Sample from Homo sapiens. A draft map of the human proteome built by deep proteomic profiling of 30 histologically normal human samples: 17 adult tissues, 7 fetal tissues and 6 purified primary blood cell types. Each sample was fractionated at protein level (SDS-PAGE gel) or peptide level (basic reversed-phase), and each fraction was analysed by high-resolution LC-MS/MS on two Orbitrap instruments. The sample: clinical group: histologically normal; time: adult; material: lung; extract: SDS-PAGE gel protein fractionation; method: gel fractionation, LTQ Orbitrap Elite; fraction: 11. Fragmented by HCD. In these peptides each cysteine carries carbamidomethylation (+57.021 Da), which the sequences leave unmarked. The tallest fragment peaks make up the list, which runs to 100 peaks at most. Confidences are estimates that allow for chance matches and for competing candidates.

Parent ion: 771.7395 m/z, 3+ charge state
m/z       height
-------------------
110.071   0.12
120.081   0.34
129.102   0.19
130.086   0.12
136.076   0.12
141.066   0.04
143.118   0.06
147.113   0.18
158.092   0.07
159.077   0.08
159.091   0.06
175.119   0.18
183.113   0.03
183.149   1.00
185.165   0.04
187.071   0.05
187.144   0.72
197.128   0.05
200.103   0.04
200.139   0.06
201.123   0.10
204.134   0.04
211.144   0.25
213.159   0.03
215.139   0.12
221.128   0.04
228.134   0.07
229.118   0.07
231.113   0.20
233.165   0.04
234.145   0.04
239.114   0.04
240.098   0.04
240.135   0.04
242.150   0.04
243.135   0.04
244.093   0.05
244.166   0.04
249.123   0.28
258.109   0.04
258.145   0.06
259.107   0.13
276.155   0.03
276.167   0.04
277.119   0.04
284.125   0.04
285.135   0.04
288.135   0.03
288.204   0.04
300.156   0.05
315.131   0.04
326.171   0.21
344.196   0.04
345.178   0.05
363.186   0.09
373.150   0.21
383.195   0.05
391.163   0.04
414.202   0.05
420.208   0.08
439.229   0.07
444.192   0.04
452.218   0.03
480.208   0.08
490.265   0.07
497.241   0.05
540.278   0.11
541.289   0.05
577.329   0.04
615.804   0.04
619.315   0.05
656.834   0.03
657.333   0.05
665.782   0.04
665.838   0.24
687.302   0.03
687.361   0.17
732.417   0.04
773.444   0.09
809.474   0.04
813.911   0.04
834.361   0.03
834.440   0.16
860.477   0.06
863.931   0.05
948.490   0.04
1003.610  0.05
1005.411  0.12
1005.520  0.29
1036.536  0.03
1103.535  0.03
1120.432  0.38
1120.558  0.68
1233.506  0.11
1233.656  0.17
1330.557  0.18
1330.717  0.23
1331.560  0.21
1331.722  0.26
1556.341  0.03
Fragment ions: {"120.081": "immonium F", "175.119": "y1", "136.076": "immonium Y", "540.278": "y4", "159.077": "a2", "439.229": "y3", "158.092": "y1-NH3", "187.071": "b2", "276.167": "y2"}
Best hit: ADKIQGRTIPIDGNFFTYTR, probability 0.90
Modifications: none
Molecular formula: C104H161N29O31
Intensity explained: 10%
Bonds covered: 5 of 19
From protein: Aldehyde dehydrogenase 1A1 (ALDH1A1, P00352)
Observed mass: 2312.197 Da